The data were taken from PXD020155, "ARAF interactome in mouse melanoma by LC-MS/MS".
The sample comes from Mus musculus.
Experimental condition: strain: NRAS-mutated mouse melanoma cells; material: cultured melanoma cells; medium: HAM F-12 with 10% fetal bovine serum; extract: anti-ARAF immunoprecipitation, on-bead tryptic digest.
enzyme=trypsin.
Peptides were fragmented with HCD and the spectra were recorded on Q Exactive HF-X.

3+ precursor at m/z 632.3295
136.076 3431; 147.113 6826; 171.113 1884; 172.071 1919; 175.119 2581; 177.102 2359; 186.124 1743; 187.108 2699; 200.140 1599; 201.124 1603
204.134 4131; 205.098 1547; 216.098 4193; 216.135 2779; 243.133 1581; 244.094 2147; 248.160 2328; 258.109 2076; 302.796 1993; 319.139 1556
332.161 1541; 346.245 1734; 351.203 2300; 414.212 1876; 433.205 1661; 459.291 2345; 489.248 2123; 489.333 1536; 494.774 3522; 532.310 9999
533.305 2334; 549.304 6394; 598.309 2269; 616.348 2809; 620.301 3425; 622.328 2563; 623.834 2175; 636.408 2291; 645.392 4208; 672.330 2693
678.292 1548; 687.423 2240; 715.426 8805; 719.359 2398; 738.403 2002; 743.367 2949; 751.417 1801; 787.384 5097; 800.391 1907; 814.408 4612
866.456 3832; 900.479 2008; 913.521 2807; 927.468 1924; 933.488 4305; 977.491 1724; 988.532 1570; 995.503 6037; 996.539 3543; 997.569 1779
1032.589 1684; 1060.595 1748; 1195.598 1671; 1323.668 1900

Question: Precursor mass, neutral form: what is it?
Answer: M = (m/z − 1.00728) × 3 = 1893.967 Da.

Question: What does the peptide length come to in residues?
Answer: 17 residues long.

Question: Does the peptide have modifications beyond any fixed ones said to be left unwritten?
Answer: Modifications to report: none.

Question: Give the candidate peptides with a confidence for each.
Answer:
1. SKNEISGALEDDFLKTK, 99%

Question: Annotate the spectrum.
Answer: {"y1+": 147.11, "y2+": 248.16, "y4+": 489.33, "y5+": 636.41, "y7+": 866.46, "y8+": 995.50, "y12+": 1323.67, "b2+": 216.14, "b8+": 787.38, "b9+": 900.48, "y8-H2O+": 977.49, "y8-H2O++": 489.25, "internal SGA": 216.10}
Looks chimeric with: RVGETEAALPDDFEPQGALAPSKK (4+, m/z 632.33): y4+ 459.29, b6+ 672.33, b7+ 743.37, b8+ 814.41